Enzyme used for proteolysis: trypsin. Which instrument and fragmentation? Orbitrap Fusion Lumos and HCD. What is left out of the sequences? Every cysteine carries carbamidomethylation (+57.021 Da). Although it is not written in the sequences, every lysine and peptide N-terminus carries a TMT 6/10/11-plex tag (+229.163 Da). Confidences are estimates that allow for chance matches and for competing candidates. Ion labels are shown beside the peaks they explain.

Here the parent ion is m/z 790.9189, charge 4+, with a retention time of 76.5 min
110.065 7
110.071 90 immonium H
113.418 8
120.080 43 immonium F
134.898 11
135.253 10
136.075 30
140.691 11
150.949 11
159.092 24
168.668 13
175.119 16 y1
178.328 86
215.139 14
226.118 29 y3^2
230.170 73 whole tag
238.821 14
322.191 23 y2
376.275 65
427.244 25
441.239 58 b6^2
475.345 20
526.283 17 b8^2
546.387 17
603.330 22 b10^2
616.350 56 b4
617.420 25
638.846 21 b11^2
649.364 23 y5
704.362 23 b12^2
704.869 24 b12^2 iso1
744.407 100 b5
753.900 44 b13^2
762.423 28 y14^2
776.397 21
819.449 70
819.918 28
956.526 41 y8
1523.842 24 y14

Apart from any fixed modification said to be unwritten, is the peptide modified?
The answer is no.

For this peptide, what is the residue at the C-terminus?
Arginine, symbol R.

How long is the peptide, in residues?
28 amino acid residues.

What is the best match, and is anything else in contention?
TAVDQHLGPGAMVMPQAASLHAVVVEFR
Certainty: 0.99
Next best: n/a